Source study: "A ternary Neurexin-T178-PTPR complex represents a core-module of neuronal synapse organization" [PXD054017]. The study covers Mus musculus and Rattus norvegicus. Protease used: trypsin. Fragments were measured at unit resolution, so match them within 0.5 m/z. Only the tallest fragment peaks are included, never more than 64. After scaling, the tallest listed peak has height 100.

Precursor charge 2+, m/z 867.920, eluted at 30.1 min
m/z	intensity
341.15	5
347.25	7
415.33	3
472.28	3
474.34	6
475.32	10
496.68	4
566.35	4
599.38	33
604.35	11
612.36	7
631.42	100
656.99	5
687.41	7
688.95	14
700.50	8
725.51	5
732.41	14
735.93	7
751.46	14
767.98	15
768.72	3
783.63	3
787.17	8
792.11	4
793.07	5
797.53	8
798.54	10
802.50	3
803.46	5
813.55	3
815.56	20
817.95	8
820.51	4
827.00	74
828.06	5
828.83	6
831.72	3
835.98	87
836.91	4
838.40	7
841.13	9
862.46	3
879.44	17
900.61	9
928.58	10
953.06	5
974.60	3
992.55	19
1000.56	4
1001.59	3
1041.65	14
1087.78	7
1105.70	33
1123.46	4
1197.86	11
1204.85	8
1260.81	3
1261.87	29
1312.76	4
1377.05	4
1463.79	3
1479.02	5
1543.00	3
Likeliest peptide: EAASN[Deamidated]GVLIQM[Oxidation]EKGDR
Confidence in the match: 99%
Calculated monoisotopic mass: 1733.8254 Da
Intensity explained: 44%
Neutral mass: 1733.825 Da
Order taken from the database: G14-R16
Assigned peaks: 341.15 b4-H2O | 347.25 y3 | 474.34 b5 | 475.32 y4 | 604.35 y5 | 612.36 b7-H2O | 631.42 y11²⁺ | 688.95 y12²⁺ | 725.51 b8-H2O | 732.41 y13²⁺ | 751.46 y6 | 767.98 y14²⁺ | 803.46 y15²⁺ | 862.46 y7-NH3 | 879.44 y7 | 974.60 y8-H2O | 992.55 y8 | 1087.78 y9-H2O | 1105.70 y9 | 1204.85 y10 | 1261.87 y11 | 1463.79 y13